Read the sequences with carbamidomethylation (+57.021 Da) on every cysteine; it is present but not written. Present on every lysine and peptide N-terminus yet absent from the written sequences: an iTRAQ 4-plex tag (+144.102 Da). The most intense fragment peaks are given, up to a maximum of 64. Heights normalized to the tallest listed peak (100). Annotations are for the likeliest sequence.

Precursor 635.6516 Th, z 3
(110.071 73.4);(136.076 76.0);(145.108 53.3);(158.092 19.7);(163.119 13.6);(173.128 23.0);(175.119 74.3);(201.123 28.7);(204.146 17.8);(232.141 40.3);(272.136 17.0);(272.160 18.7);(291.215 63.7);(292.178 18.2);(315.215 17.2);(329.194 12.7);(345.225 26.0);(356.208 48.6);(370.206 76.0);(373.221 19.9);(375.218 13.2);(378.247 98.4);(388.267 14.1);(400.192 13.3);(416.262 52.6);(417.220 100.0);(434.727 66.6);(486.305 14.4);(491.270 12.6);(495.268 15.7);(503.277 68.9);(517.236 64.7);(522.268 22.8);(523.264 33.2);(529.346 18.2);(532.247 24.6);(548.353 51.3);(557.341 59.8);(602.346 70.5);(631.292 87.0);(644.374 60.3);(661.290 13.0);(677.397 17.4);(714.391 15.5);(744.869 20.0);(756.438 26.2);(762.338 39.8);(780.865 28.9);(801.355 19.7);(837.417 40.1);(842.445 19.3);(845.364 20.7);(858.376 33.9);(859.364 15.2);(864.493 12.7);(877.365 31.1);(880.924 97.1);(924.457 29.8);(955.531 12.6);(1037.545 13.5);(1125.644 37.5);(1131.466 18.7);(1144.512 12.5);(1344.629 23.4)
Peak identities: 175.119 y1 +R, 417.220 y3 +QN, 532.247 y4 +D, 661.290 y5 +E, 762.338 y6 +T, 877.365 y7 +D, 517.236 y8^2 +R, 631.292 y10^2 +ID, 780.865 y13^2 +ALD, 232.141 b1 +S, 345.225 b2 +L, 416.262 b3 +A, 529.346 b4 +L, 644.374 b5 +D, 744.869 b12^2, 158.092 y1-NH3, 272.136 y2-NH3, 400.192 y3-NH3, 1131.466 y9-NH3, 204.146 a1, 388.267 a3, 145.108 cleaved tag
Best hit: SLALDIDRDTEDQNR
Confidence: 0.99
Mods: only the fixed ones
Formula: C74[13C]3H129N24[15N]O31
Intensity explained: 36%
Cleavages seen: 12 of 14
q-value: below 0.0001
Neutral mass: 1903.933 Da
Residues whose order the peaks leave open: I6-D7, Q13-N14

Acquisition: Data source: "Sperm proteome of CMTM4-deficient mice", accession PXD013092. The biological source of the sample is Mus musculus. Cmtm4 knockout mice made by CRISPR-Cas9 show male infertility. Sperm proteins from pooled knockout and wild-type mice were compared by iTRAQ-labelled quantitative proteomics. Conditions of this sample: material: sperm; itraq mix: Cmtm4 knockout and wild type. Digestion enzyme: trypsin. Note that the instrument was Q Exactive.